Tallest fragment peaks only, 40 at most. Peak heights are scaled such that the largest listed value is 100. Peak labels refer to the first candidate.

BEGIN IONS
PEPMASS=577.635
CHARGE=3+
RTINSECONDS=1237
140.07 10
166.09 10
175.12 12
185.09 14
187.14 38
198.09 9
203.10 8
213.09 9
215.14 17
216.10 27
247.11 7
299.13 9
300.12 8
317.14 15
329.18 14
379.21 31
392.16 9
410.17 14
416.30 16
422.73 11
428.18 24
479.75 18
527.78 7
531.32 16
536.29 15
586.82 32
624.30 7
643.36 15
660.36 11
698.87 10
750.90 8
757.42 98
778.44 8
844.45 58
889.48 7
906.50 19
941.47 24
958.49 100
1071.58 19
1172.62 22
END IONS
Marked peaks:
ion	m/z
y1	175.12
y3	416.30
y4	531.32
y5	660.36
y6	757.42
y6++	379.21
y7	844.45
y7++	422.73
y8	958.49
y8++	479.75
y9	1071.58
y9++	536.29
y10	1172.62
y10++	586.82
y11++	643.36
y13++	750.90
y8-NH3	941.47
y9-NH3++	527.78
y12-NH3++	698.87
b2-H2O	213.09
b3-H2O	300.12
b4-H2O	428.18
a2	203.10
int(SP)	185.09
int(IT-CO)	187.14
int(SQ-H2O)	198.09
int(IT)	215.14
int(SQ)	216.10
int(NSP)	299.13
int(TSQ)	317.14
int(SQI)	329.18
Peptide: ETSQITINSPEDIKR (0.99)
Modified residues: none
Chemical formula: C72H123N21O28
Theoretical neutral mass: 1729.8846 Da
Cleavages seen: 11 of 14
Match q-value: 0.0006
Measured neutral mass: 1729.883 Da
Residues whose order the peaks leave open: E1-T2, S3-Q4, I13-K14

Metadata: Sample from Spironucleus salmonicida. Recorded for this sample: extract: native anti-HA co-immunoprecipitation eluate. The proteins were cleaved with trypsin. The mass spectrometer was Orbitrap Fusion Lumos.